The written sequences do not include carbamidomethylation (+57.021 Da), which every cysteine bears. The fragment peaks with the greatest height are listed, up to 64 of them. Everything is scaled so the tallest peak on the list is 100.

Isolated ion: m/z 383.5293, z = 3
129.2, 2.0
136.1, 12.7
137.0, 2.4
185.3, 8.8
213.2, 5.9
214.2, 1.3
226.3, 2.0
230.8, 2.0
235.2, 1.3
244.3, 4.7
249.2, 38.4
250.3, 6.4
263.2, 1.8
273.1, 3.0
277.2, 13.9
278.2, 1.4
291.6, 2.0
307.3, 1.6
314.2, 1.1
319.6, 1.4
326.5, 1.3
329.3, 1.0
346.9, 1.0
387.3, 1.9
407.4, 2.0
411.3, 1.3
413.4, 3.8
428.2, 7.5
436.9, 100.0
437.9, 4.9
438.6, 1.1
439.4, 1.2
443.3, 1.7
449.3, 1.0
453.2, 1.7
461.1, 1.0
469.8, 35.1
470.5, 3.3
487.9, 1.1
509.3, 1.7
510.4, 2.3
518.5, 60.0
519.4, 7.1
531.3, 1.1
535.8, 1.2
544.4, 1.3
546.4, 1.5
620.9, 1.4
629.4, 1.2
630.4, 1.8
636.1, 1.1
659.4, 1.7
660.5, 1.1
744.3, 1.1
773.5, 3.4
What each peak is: {"y1-H2O": 129.2, "imm. Y": 136.1, "y2-H2O": 226.3, "y2": 244.3, "a2": 249.2, "y4 2+": 273.1, "b2": 277.2, "y3": 407.4, "y7 2+": 436.9, "y8 2+": 518.5, "y6": 773.5}
Ranked matches:
1. LYVNDHYPK (very strong, 99%)
Mods: none
Chemical formula: C54H77N13O15
Calculated mass: 1147.5662 Da
Matched intensity: 65%
Cleavages seen: 6 of 8
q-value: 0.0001
Residues whose order the peaks leave open: N4-D5, P8-K9

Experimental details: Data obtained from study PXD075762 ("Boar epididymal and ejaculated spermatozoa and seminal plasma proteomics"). This sample is of Sus scrofa domesticus origin. Sample details: strain: Pietrain; material: epididymal spermatozoa; health: mature fertile; fraction: gel band 14; extract: SDS extraction, SDS-PAGE in-gel tryptic digest. Cleavage enzyme: trypsin. The peptide ions were fragmented by CID; the mass spectrometer was LTQ Orbitrap Velos. Low-resolution MS/MS; allow 0.5 m/z on fragment masses.